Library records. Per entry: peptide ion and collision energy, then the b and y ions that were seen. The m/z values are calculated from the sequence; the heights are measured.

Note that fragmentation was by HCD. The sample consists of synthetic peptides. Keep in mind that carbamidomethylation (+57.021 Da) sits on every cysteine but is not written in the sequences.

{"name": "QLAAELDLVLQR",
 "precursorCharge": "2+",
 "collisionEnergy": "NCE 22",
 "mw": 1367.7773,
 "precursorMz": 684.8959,
 "mass_to_charge": [175.119, 242.150, 303.178, 313.187, 384.224, 416.262, 428.766, 493.287, 513.267, 515.330, 528.806, 564.325, 620.867, 626.351, 628.414, 741.378, 743.441, 854.462, 856.525, 953.530, 985.568, 1056.605, 1066.614, 1127.642, 1194.673, 1240.726],
 "height": [0.23, 0.76, 0.37, 0.40, 0.19, 0.93, 0.01, 0.05, 0.23, 0.48, 0.12, 0.14, 0.02, 0.15, 0.32, 0.12, 0.99, 0.10, 0.97, 0.19, 0.74, 0.59, 0.07, 1.00, 0.03, 0.02],
 "ann": ["y1", "b2", "y2", "b3", "b4", "y3", "y7^2", "y8^2", "b5", "y4", "y9^2", "y10^2", "y11^2", "b6", "y5", "b7", "y6", "b8", "y7", "b9", "y8", "y9", "b10", "y10", "b11", "y11"]}

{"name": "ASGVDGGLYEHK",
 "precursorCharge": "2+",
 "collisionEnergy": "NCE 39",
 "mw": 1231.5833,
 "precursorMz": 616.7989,
 "mass_to_charge": [147.113, 159.076, 216.098, 284.172, 315.166, 413.214, 576.278, 746.383, 803.405, 918.432, 1074.521],
 "height": [0.45, 0.37, 0.37, 0.97, 0.18, 0.36, 0.34, 0.16, 0.74, 1.00, 0.14],
 "ann": ["y1", "b2", "b3", "y2", "b4", "y3", "y4", "y6", "y7", "y8", "y10"]}

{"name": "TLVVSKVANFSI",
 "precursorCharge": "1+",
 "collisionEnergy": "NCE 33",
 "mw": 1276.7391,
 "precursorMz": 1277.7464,
 "mass_to_charge": [215.139, 314.207, 413.276, 500.308, 628.403, 650.351, 727.471, 778.446, 798.508, 865.478, 912.551, 1059.620, 1146.652],
 "height": [0.63, 1.00, 0.34, 0.15, 0.13, 0.05, 0.47, 0.11, 0.27, 0.07, 0.08, 0.04, 0.04],
 "ann": ["b2", "b3", "b4", "b5", "b6", "y6", "b7", "y7", "b8", "y8", "b9", "b10", "b11"]}